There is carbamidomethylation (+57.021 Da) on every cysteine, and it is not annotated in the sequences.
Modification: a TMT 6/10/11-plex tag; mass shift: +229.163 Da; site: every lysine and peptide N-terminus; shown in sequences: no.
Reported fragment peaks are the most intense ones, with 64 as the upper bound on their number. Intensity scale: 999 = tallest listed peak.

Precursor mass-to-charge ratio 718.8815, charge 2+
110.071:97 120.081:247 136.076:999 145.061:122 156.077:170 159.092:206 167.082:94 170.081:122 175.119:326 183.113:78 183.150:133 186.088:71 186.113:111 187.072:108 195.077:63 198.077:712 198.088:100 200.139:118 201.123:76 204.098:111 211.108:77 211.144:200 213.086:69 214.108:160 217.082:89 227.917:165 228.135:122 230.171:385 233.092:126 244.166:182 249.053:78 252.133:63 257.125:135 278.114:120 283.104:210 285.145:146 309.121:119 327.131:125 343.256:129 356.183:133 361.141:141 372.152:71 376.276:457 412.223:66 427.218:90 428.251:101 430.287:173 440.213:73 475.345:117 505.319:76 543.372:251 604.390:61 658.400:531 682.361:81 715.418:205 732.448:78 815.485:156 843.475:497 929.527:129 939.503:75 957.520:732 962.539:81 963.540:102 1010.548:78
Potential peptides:
#1 LSLDGQNIYNA | 0.99
Modifications: only the fixed ones
Calculated mass: 1435.7510 Da
Intensity explained: 40%
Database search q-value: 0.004
Protein's organism: Homo sapiens
Specificity: one end was not made by the enzyme
Order taken from the database: I8-Y9, N10-A11
Fragment ions: 204.10 [y2], 343.26 [b1], 430.29 [b2], 543.37 [b3], 658.40 [b4], 715.42 [b5], 843.48 [b6], 957.52 [b7], 186.09 [y2-H2O], 187.07 [y2-NH3], 939.50 [b7-H2O], 815.49 [a6], 929.53 [a7], 136.08 [imm Y], 230.17 [cleaved tag]

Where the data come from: Sample from Homo sapiens. Sample details: strain: HEK293; material: cell lysate; treatment: anti-myc co-immunoprecipitation (PMP22 bait); extract: anti-myc immunoprecipitate; method: TMT 6-plex, MudPIT LC-MS/MS. The digestion used trypsin. These are HCD spectra.